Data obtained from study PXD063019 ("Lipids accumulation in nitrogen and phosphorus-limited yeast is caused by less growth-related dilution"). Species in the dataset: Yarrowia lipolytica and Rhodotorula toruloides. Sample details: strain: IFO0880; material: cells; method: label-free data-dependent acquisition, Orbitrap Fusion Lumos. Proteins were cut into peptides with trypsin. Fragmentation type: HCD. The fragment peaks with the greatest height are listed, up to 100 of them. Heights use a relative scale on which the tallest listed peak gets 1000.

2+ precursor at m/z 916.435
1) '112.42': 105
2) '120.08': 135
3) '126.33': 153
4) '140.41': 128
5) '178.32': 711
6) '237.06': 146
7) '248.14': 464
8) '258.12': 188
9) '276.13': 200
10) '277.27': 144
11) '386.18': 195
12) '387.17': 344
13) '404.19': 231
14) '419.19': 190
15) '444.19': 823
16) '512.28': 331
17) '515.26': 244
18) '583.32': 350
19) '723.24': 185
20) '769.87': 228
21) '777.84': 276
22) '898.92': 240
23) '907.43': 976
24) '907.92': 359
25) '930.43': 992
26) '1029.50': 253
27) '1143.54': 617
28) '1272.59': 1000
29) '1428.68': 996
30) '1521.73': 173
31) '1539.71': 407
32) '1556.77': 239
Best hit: QFQGVENVSMEAHDLK
Conf.: 99%
Close rivals: none in contention
Modified residues: none
Chemical formula: C78H122N22O27S
Matched intensity: 80%
Cleavages seen: 8 of 15
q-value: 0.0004
Neutral mass: 1830.855 Da
Fragment ions: 120.08 (Imm-F) | 248.14 (a(2)) | 258.12 (b(2)-H2O) | 276.13 (b(2)) | 386.18 (b(3)-H2O) | 387.17 (b(3)-NH3) | 404.19 (b(3)) | 444.19 (b(4)-NH3) | 512.28 (y(4)) | 515.26 (y(9)++) | 583.32 (y(5)) | 769.87 (y(14)-H2O++) | 777.84 (b(14)-H2O++) | 907.43 (precursor-H2O++) | 907.92 (precursor-NH3++) | 930.43 (y(8)) | 1029.50 (y(9)) | 1143.54 (y(10)) | 1272.59 (y(11)) | 1428.68 (y(13)) | 1539.71 (y(14)-NH3)